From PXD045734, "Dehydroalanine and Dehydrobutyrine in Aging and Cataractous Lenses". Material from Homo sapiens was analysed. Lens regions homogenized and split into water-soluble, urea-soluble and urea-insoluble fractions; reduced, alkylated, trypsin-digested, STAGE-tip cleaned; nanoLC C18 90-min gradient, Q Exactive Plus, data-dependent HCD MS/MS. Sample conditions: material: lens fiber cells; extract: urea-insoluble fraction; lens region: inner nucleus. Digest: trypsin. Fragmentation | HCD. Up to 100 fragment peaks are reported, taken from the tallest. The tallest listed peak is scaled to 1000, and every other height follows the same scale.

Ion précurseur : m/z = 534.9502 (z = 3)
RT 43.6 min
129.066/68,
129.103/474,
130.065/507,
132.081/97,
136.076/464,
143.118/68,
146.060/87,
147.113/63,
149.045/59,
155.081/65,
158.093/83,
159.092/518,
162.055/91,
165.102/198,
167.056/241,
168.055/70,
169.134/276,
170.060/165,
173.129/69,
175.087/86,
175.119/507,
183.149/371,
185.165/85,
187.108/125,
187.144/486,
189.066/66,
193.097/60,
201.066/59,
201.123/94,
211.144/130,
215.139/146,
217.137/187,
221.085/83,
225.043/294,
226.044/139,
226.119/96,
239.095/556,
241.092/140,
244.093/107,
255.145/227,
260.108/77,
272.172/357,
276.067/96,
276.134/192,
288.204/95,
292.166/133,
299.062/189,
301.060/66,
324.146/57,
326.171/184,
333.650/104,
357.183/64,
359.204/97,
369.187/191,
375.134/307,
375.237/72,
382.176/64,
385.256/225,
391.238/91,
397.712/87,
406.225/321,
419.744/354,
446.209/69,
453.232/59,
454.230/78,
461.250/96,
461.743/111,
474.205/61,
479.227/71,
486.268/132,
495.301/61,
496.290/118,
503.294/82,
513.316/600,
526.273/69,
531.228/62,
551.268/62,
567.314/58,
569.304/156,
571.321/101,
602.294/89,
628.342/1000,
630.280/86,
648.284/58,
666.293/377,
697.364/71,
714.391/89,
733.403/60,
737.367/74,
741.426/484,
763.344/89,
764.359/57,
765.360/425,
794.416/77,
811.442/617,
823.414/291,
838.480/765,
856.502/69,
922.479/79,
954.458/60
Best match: YKVC(cam)DVPLDQLPR - high
Theoretical neutral mass: 1601.8236 Da; Matched intensity: 41%; Bond coverage: 11 of 12; Protein: Bisphosphoglycerate mutase (BPGM, P07738); Residues: 142-154; Neutral mass: 1601.829 Da; Residues whose order the peaks leave open: Y1-K2
Matched peaks:
| m/z | ion |
|---|---|
| 175.119 | y1+ |
| 272.172 | y2+ |
| 385.256 | y3+ |
| 513.316 | y4+ |
| 628.342 | y5+ |
| 741.426 | y6+ |
| 838.480 | y7+ |
| 419.744 | y7++ |
| 292.166 | b2+ |
| 391.238 | b3+ |
| 551.268 | b4+ |
| 276.134 | b4++ |
| 666.293 | b5+ |
| 333.650 | b5++ |
| 765.360 | b6+ |
| 158.093 | y1-NH3+ |
| 255.145 | y2-NH3+ |
| 495.301 | y4-H2O+ |
| 496.290 | y4-NH3+ |
| 648.284 | b5-H2O+ |
| 737.367 | a6+ |
| 326.171 | internal PLD |
| 375.134 | internal VC(cam)D |
| 454.230 | internal PLDQ |
| 474.205 | internal VC(cam)DV |
| 567.314 | internal PLDQL |
| 136.076 | imm(Y) |